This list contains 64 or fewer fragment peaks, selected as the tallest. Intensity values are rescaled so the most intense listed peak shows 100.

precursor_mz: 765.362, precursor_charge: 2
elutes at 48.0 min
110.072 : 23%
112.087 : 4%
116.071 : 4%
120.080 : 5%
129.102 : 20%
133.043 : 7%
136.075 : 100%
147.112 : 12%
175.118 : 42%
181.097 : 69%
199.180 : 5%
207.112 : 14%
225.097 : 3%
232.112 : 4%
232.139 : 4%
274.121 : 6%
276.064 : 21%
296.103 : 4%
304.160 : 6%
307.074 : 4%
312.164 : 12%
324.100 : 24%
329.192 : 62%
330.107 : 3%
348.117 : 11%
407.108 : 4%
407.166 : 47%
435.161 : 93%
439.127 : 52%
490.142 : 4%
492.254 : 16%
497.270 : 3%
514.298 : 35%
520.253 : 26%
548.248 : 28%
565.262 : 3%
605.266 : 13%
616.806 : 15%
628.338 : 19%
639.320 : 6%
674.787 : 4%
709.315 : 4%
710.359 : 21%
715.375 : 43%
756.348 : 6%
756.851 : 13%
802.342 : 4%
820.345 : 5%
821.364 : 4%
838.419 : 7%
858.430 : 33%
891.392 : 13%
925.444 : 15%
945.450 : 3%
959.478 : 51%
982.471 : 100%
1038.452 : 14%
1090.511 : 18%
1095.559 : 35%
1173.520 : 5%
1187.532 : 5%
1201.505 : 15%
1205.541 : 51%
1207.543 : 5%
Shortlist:
* [Gln->pyro-Glu]-QADHLGSQAFYPGR, near certain
Theoretical neutral mass: 1528.7059 Da | Explained intensity: 57% | Protein match: Phospholipid scramblase 2 (PLSCR2, Q9NRY7) | Species: Homo sapiens
Ion assignments:
110.07: imm H
112.09: imm R-NH3
120.08: imm F
136.08: imm Y
175.12: y1
232.14: y2
312.16: y3-NH3
329.19: y3
407.17: a4
435.16: b4
492.25: y4
520.25: a5
548.25: b5
605.27: b6
616.81: y11++
639.32: y5
710.36: y6
756.35: precursor-H2O++
756.85: precursor-NH3++
802.34: b8-H2O
820.35: b8
838.42: y7
891.39: b9
925.44: y8
982.47: y9
1038.45: b10
1095.56: y10
1201.51: b11

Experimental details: The sample derives from Homo sapiens. The digest was prepared with trypsin. Fragmentation method: HCD.